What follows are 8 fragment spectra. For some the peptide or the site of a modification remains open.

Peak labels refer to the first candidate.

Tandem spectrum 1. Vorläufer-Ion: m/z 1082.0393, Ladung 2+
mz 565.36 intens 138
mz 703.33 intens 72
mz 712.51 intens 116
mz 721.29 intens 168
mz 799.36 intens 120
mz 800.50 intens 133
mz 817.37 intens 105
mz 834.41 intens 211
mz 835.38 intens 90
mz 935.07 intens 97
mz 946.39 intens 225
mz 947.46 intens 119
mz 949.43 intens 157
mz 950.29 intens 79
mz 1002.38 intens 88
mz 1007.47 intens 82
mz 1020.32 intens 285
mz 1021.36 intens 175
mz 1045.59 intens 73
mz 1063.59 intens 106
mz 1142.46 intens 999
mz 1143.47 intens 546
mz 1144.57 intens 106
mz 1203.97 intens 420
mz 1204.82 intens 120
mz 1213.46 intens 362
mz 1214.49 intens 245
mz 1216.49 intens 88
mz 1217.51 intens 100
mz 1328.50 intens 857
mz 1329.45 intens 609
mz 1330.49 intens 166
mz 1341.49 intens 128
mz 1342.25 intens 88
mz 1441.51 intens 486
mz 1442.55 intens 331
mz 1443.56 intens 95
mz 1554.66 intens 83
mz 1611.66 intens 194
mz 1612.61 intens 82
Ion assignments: y_4+ at 565.36; b_6-H2O+ at 703.33; y_5+ or y_12-H2O++ at 712.51; b_6+ at 721.29; y_6+ at 799.36; b_7-NH3+ at 817.37; b_7+ at 834.41; b_7+ M+1 at 835.38; y_7+ at 946.39; y_7+ M+1 at 947.46; b_8+ at 949.43; b_8+ M+1 at 950.29; b_9-H2O+ at 1002.38; b_9+ at 1020.32; b_9+ M+1 at 1021.36; y_8+ at 1045.59; y_9+ at 1142.46; y_9+ M+1 at 1143.47; y_10+ at 1213.46; y_10+ M+1 at 1214.49; b_11+ at 1216.49; y_11+ at 1328.50; y_11+ M+1 at 1329.45; y_12+ at 1441.51; y_12+ M+1 at 1442.55; y_13+ at 1554.66; y_14+ at 1611.66; y_14+ M+1 at 1612.61
Possible sequences: {"MYQQGLIDAPVFSFYLNR isolated at M+1": "99%"}
Elemental formula: C101H148N24O27S
Monoisotopic mass: 2161.0666 Da
Cleavages seen: 10 of 17
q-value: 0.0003
Precursor neutral mass: 2162.064 Da (M+1 peak)

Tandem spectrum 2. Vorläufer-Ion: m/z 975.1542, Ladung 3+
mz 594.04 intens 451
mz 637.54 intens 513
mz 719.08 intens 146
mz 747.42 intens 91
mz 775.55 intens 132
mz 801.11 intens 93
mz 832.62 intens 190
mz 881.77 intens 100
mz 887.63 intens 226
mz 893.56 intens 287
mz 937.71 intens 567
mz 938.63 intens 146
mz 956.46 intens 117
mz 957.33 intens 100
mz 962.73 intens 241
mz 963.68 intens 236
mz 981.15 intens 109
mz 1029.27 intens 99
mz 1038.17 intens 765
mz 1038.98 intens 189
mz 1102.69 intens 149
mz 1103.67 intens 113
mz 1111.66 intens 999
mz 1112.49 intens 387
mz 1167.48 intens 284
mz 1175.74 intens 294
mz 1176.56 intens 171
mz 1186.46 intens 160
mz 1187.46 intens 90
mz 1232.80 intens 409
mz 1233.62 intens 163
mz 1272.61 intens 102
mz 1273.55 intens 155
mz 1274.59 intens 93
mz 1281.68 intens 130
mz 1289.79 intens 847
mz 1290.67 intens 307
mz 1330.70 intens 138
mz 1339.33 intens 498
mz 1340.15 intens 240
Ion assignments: y_10++ at 594.04; y_11++ at 637.54; y_12++ at 719.08; y_6+ at 747.42; y_13++ at 775.55; y_14++ at 832.62; y_16++ at 937.71; y_17++ at 981.15; y_18++ at 1038.17; y_19-H2O++ at 1102.69; y_19++ at 1111.66; y_20++ at 1175.74; y_10+ at 1186.46; y_10+ M+1 at 1187.46; y_21++ at 1232.80; y_11+ at 1273.55; y_11+ M+1 at 1274.59; y_22++ at 1289.79; y_23++ at 1339.33
Possible sequences: {"MIVNNQFNSPINLYSPENVDDTLKR isolated at M+2": "70%", "MIVN[Deamidated]NQFNSPINLYSPENVDDTLKR isolated at M+1": "15%", "MIVNN[Deamidated]QFNSPINLYSPENVDDTLKR isolated at M+1": "10%"}
Deamidation and a 13C precursor both add about 1 Da.
Precursor neutral mass: 2922.441 Da (M+2 peak)

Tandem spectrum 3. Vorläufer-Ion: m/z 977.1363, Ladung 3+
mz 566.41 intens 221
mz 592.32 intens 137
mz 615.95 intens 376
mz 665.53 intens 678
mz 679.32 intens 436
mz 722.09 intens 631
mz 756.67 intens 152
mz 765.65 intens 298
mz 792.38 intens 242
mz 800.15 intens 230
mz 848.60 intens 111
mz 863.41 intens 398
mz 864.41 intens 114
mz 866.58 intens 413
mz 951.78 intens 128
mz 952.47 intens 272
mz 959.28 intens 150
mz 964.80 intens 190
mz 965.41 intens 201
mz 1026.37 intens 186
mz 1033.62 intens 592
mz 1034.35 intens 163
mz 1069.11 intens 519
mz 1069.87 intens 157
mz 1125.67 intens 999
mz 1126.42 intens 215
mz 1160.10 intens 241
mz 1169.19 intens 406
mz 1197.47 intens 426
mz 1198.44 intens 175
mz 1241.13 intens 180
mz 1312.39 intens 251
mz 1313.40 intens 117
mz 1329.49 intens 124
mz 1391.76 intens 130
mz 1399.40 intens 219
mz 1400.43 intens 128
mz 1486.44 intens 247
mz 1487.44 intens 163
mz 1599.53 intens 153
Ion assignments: b_10++ at 566.41; y_5+ at 592.32; b_11++ at 615.95; b_12++ at 665.53; y_6+ at 679.32; b_13++ at 722.09; b_14++ at 765.65; y_7+ at 792.38; y_8+ at 863.41; y_8+ M+1 at 864.41; b_16++ at 866.58; b_18++ at 951.78; y_9+ at 1026.37; b_19++ at 1033.62; b_20++ at 1069.11; b_21++ at 1125.67; b_22-H2O++ at 1160.10; b_22++ at 1169.19; y_11+ at 1197.47; y_11+ M+1 at 1198.44; b_24++ at 1241.13; y_12+ at 1312.39; y_12+ M+1 at 1313.40; b_12+ at 1329.49; b_26++ at 1391.76; y_14+ at 1486.44; y_14+ M+1 at 1487.44; y_15+ at 1599.53
Possible sequences: {"LHGHSHFISDVVLSSDGNYALSGSWDK isolated at M+1": "99%"}
Elemental formula: C130H190N36O42
Monoisotopic mass: 2927.3838 Da
Cleavages seen: 14 of 26
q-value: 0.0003
Precursor neutral mass: 2928.387 Da (M+1 peak)

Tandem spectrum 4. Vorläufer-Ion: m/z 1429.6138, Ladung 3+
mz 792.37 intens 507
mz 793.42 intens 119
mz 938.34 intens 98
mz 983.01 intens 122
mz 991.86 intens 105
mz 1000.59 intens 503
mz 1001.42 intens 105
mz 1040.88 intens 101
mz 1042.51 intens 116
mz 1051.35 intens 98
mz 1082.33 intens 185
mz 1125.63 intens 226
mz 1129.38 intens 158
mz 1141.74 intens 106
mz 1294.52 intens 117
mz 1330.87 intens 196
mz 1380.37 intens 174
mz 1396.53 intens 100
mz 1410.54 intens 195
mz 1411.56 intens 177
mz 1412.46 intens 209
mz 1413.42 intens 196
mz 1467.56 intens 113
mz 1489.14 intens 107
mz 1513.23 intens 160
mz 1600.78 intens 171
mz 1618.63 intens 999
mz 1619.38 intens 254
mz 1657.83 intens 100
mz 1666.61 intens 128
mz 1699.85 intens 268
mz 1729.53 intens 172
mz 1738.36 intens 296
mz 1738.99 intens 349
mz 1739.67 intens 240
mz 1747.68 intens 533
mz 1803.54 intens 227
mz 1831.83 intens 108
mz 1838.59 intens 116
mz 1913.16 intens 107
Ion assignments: y_7+ at 792.37; y_7+ M+1 at 793.42; y_8-NH3+ at 938.34; y_18++ at 1000.59; y_9+ at 1042.51; y_19++ at 1082.33; y_20++ at 1125.63; y_10+ at 1129.38; y_23++ at 1294.52; y_27++ at 1513.23; y_29++ at 1618.63; y_30++ at 1699.85; b_31-H2O++ at 1738.36; b_31++ at 1747.68; y_16+ at 1803.54; b_34++ at 1913.16
Possible sequences: {"TPYTSSYSYPISTSYSSYSYPVSSYSSYSSYPAYNDGR isolated at M+2": "90%"}
Elemental formula: C194H262N42O69
Monoisotopic mass: 4283.8284 Da
Cleavages seen: 12 of 37
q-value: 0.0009
Precursor neutral mass: 4285.820 Da (M+2 peak)

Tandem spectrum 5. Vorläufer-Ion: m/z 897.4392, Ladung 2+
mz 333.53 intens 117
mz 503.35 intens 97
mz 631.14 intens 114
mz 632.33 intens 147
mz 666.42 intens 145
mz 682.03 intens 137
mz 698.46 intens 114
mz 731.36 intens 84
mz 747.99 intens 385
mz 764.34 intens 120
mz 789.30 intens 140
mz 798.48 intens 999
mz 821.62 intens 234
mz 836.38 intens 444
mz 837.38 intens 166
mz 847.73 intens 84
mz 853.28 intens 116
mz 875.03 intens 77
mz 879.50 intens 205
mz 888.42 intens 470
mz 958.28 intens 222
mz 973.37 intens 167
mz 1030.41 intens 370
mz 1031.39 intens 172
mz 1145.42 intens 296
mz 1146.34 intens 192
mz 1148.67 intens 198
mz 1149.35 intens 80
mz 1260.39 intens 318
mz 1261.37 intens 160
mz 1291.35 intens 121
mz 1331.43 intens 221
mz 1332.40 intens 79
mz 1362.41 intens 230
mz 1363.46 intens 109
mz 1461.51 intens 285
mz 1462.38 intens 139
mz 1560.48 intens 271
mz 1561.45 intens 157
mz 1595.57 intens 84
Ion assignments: y_5+ at 503.35; b_6-H2O+ at 631.14; y_6+ at 632.33; y_13++ at 666.42; b_14++ at 731.36; y_14++ at 747.99; b_7+ at 764.34; y_15-H2O++ at 789.30; y_15++ at 798.48; y_8+ at 836.38; y_8+ M+1 at 837.38; y_16++ at 847.73; precursor-H2O++ at 888.42; b_9+ at 958.28; y_9+ at 973.37; y_10+ at 1030.41; y_10+ M+1 at 1031.39; y_11+ at 1145.42; y_11+ M+1 at 1146.34; y_12+ at 1260.39; y_12+ M+1 at 1261.37; b_12+ at 1291.35; y_13+ at 1331.43; y_13+ M+1 at 1332.40; b_13+ at 1362.41; b_13+ M+1 at 1363.46; b_14+ at 1461.51; b_14+ M+1 at 1462.38; b_15+ at 1560.48; b_15+ M+1 at 1561.45; y_15+ at 1595.57
Possible sequences: {"VVTYADN[Deamidated]GHGFEAVVSK": "99%"}
Elemental formula: C80H120N20O27
Monoisotopic mass: 1792.8632 Da
Cleavages seen: 14 of 16
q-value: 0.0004
Precursor neutral mass: 1792.864 Da

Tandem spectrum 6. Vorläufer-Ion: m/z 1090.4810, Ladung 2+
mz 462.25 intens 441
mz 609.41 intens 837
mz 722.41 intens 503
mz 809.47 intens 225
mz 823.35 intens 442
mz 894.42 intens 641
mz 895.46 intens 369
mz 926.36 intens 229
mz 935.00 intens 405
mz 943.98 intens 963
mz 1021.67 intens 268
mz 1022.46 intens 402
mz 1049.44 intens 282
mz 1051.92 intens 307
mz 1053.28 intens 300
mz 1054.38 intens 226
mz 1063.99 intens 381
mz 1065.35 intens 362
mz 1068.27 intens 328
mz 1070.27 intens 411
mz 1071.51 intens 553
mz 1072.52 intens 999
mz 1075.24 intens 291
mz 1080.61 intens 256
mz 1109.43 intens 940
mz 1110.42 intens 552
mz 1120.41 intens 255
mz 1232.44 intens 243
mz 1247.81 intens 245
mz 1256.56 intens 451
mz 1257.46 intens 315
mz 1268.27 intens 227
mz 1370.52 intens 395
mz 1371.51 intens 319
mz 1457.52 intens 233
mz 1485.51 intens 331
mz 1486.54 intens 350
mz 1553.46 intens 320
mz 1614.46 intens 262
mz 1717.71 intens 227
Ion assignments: y_3+ at 462.25; y_4+ at 609.41; y_5+ at 722.41; b_7+ at 809.47; y_6+ at 823.35; y_7+ at 894.42; y_7+ M+1 at 895.46; y_16++ at 943.98; y_8+ at 1022.46; b_9+ at 1070.27; precursor-H2O++ at 1080.61; y_9+ at 1109.43; y_9+ M+1 at 1110.42; y_10+ at 1256.56; y_10+ M+1 at 1257.46; b_11-NH3+ at 1268.27; y_11+ at 1370.52; y_11+ M+1 at 1371.51; b_13+ at 1457.52; y_12+ at 1485.51; y_12+ M+1 at 1486.54; y_13+ at 1614.46; b_15+ at 1717.71
Possible sequences: {"YETGNEDNFSQATLFWEK isolated at M+1": "98%"}
Elemental formula: C98H135N23O34
Monoisotopic mass: 2177.9542 Da
Cleavages seen: 12 of 17
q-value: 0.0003
Precursor neutral mass: 2178.947 Da (M+1 peak)

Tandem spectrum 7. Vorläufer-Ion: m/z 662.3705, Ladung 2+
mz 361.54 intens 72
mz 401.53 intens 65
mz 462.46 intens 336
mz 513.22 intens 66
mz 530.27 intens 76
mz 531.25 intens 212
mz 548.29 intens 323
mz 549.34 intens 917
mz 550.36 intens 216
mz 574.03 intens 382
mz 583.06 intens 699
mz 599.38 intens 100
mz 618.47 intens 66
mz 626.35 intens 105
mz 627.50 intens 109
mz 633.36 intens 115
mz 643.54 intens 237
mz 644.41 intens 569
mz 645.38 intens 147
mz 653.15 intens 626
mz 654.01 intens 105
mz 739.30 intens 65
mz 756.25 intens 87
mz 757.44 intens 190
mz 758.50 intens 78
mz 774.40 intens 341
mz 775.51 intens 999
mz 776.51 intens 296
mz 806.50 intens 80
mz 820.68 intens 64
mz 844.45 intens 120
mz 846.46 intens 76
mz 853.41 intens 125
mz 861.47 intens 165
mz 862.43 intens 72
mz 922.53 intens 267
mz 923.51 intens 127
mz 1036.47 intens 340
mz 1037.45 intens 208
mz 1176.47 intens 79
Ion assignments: b_5-H2O+ at 530.27; b_5-NH3+ at 531.25; b_5+ at 548.29; y_5+ at 549.34; y_5+ M+1 at 550.36; y_10-H2O++ at 574.03; y_10++ at 583.06; y_11++ at 618.47; a_6+ at 633.36; precursor-H2O++ at 653.15; b_7-NH3+ at 757.44; b_7+ at 774.40; y_7+ at 775.51; y_7+ M+1 at 776.51; b_8-NH3+ at 844.45; b_8+ at 861.47; b_8+ M+1 at 862.43; y_8+ at 922.53; y_8+ M+1 at 923.51; y_9+ at 1036.47; y_9+ M+1 at 1037.45
Possible sequences: {"SAQNFIISTLTK isolated at M+1": "99%"}
Elemental formula: C59H99N15O19
Monoisotopic mass: 1321.7242 Da
Cleavages seen: 7 of 11
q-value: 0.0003
Precursor neutral mass: 1322.726 Da (M+1 peak)

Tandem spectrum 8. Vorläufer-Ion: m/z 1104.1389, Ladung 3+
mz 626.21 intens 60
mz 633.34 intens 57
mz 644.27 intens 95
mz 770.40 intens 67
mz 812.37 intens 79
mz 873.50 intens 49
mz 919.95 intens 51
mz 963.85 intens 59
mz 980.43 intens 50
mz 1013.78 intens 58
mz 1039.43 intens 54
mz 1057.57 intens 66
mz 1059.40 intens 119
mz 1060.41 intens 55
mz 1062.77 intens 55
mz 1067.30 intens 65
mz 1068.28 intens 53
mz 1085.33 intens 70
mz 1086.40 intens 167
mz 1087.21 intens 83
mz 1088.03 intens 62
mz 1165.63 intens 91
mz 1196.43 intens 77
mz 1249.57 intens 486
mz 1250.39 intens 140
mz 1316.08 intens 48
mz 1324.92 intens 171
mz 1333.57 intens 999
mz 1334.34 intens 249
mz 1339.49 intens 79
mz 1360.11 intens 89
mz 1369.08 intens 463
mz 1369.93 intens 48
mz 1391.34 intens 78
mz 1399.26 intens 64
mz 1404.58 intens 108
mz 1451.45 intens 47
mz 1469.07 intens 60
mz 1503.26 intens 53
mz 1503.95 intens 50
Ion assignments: b_7-H2O+ at 626.21; y_7+ at 633.34; b_7+ at 644.27; b_9+ at 812.37; y_19++ at 919.95; b_11+ at 980.43; y_21++ at 1013.78; a_12+ at 1039.43; y_22++ at 1057.57; b_12+ at 1067.30; b_12+ M+1 at 1068.28; b_23-H2O++ or b_23-NH3++ at 1086.40; y_24++ at 1165.63; b_13+ at 1196.43; y_26++ at 1249.57; y_28-H2O++ or y_28-NH3++ at 1324.92; y_28++ at 1333.57; y_29-H2O++ at 1360.11; y_29++ at 1369.08; y_30++ at 1404.58; y_15+ at 1451.45; y_31++ at 1469.07; b_32++ at 1503.26
Possible sequences: {"AAETEAAPAPASESTSN[Deamidated]GQSSENSSENAAADASAK isolated at M+1": "60%", "AAETEAAPAPASESTSNGQSSENSSEN[Deamidated]AAADASAK isolated at M+1": "15%", "AAETEAAPAPASESTSNGQSSEN[Deamidated]SSENAAADASAK isolated at M+1": "15%"}
Precursor neutral mass: 3309.395 Da (M+1 peak)

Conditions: The sample under study is from Bemisia tabaci. Adults ground in liquid nitrogen, TCA-acetone precipitation, urea solubilisation, DTT reduction, MMTS blocking, trypsin digestion, SPE desalting; nanoLC C18 on LTQ Orbitrap Velos, top-10 DDA, triplicate injections with blanks. Conditions of this sample: material: whole adult insects; medium: cotton seedlings. Digestion was done with trypsin. Spectrometer: LTQ Orbitrap Velos. Fragments were measured at unit resolution, so match them within 0.5 m/z.